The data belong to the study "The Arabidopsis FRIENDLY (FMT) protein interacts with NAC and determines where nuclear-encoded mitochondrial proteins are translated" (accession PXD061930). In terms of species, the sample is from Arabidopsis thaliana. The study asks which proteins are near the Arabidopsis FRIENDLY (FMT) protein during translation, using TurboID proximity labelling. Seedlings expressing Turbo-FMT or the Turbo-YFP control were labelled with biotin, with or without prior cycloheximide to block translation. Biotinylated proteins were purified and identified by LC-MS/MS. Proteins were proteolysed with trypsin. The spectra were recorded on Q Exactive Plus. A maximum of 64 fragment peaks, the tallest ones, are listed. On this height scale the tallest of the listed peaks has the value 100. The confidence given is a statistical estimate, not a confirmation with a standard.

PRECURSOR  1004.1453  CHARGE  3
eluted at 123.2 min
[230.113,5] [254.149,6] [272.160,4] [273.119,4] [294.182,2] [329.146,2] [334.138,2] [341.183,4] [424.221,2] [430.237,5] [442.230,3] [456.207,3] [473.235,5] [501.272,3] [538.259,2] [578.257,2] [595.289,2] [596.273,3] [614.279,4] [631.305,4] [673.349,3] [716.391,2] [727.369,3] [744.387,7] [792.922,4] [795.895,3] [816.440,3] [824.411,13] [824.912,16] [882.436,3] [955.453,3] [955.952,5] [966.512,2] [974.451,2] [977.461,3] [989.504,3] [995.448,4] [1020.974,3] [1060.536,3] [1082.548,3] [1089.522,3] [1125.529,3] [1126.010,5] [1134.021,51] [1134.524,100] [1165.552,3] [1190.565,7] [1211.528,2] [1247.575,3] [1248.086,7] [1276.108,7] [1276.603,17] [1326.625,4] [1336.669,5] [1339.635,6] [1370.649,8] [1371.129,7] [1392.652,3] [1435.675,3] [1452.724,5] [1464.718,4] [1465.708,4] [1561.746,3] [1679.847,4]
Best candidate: ASLSTGNIPEMFDGRPSFTEGSGLEASPR
Confidence: fairly high, 90%
Chemical formula: C128H200N36O46S; Monoisotopic mass: 3009.4138 Da; Precursor error: +0.1 ppm; Share of listed intensity explained: 68%; Bond coverage: 11 of 28; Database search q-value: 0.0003; Precursor neutral mass: 3009.414 Da; Order not fixed by the main ion series: A1-L3, S4-T5, P9-E10, F12-D13, R15-E25, S27-R29
Peak assignments: 254.149 -> b3-H2O | 272.160 -> b3 | 273.119 -> internal TGN | 341.183 -> b4-H2O | 430.237 -> y4 | 442.230 -> b5-H2O | 614.279 -> b7-NH3 | 631.305 -> b7 | 716.391 -> a8 | 727.369 -> b8-NH3 | 744.387 -> b8 | 795.895 -> y15^2 | 824.411 -> y16^2 | 824.912 -> y16^2 isotope | 955.453 -> y18^2 | 955.952 -> y18^2 isotope | 1020.974 -> y19^2 | 1134.021 -> y21^2 | 1134.524 -> y21^2 isotope | 1190.565 -> y22^2 | 1247.575 -> y23^2 | 1248.086 -> y23^2 isotope | 1276.108 -> y24^2 | 1276.603 -> y24^2 isotope | 1326.625 -> b26^2